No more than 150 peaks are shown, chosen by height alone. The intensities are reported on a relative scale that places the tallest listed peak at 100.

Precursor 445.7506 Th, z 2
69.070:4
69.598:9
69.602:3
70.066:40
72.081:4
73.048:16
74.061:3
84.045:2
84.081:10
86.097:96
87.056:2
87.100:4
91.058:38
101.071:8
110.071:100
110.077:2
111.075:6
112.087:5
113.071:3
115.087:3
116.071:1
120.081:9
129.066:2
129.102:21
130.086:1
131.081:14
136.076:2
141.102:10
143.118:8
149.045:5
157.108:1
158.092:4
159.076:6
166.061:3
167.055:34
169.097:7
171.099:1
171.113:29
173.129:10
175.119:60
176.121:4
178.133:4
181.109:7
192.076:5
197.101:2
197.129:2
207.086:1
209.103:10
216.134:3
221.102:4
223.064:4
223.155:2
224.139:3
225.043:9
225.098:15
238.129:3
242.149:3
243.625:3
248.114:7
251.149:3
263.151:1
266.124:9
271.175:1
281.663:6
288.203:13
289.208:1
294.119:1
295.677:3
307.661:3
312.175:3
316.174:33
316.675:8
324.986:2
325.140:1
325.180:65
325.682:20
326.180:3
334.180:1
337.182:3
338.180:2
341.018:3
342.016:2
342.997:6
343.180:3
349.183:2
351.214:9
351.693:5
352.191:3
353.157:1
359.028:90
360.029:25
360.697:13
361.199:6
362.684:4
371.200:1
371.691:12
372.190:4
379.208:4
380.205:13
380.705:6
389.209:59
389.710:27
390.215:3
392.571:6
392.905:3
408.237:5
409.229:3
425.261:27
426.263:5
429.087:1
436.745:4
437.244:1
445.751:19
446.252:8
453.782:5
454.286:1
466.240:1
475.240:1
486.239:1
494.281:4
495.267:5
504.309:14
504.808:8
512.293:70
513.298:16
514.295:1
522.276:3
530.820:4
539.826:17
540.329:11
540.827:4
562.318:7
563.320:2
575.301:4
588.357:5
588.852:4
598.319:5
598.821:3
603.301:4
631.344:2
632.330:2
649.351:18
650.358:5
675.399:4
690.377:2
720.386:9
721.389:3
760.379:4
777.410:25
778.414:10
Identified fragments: 175.12: y1 +R, 288.20: y2 +I, 425.26: y3 +H, 512.29: y4 +S, 649.35: y5 +H, 325.18: y5²⁺, 720.39: y6 +A, 360.70: y6²⁺, 777.41: y7 +G, 389.21: y7²⁺, 171.11: b2 +IG, 242.15: b3 +A, 379.21: b4 +H, 466.24: b5 +S, 603.30: b6 +H, 157.11: y1-H2O, 158.09: y1-NH3, 271.18: y2-NH3, 408.24: y3-NH3, 494.28: y4-H2O, 495.27: y4-NH3, 631.34: y5-H2O, 632.33: y5-NH3, 316.17: y5-H2O²⁺, 351.69: y6-H2O²⁺, 760.38: y7-NH3, 380.21: y7-H2O²⁺, 224.14: b3-H2O, 143.12: a2, 351.21: a4, 575.30: a6, 436.75: p-H2O²⁺, 445.75: p²⁺, 101.07: int GA-CO, 129.07: int GA, 181.11: int AH-CO, 197.10: int HS-CO, 207.09: int HS-H2O, 209.10: int AH, 223.16: int HI-CO, 225.10: int HS, 251.15: int HI, 266.12: int GAH, 338.18: int SHI, 353.16: int GAHS, 475.24: int HSHI, 86.10: Imm-L/I, 110.07: Imm-H, 112.09: Imm-R-NH3, 87.10: Imm-L/I M+1, 111.08: Imm-H M+1, 176.12: y1 M+1, 289.21: y2 M+1, 316.68: y5-H2O²⁺ M+1, 325.68: y5²⁺ M+1, 326.18: y5²⁺ M+2, 352.19: y6-H2O²⁺ M+1, 361.20: y6²⁺ M+1, 380.71: y7-H2O²⁺ M+1, 389.71: y7²⁺ M+1, 390.22: y7²⁺ M+2, 426.26: y3 M+1, 437.24: p-H2O²⁺ M+1, 446.25: p²⁺ M+1, 513.30: y4 M+1, 650.36: y5 M+1, 721.39: y6 M+1, 778.41: y7 M+1
Putative IDs:
#1 IGAHSHIR	99%
Modifications: none
Formula: C38H63N15O10
Theoretical neutral mass: 889.4882 Da
Precursor error: -1.8 ppm
Bonds covered: 7 of 7
Protein: RuvB-like 2 (RUVBL2, Q9Y230)
Residues: 22-29
Protein's organism: Homo sapiens
Order not fixed by the main ion series: none

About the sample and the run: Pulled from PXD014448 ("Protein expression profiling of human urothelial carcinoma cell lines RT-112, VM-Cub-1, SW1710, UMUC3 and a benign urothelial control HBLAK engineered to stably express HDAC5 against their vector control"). In terms of species, the sample is from Homo sapiens. Sample conditions: strain: SW1710; material: cultured cells; genotype: HDAC5 overexpression (lentiviral); health: urothelial carcinoma; medium: DMEM GlutaMAX with 10% fetal calf serum. The enzyme used for digestion was trypsin. The instrument in this experiment was Q Exactive; ions were fragmented by HCD.